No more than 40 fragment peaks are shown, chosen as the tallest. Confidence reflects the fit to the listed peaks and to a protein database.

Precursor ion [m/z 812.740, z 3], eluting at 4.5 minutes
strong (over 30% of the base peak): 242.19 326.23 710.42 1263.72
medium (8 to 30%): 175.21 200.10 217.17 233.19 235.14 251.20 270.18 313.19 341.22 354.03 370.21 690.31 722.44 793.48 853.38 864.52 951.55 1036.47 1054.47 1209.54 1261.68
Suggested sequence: [Carbamidomethyl]-LVAAINAVTSETGVEAYTDQNGR (35%); else something else (65%)
Peak identities:
m/z 242.19: a2
m/z 710.42: b7
m/z 1209.54: y11
m/z 270.18: b2
m/z 853.38: y7
m/z 341.22: b3
m/z 690.31: y6
m/z 370.21: internal AAIN

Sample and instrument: Recorded for this sample: organism: Helicobacter pylori. Protein digestion was performed with trypsin.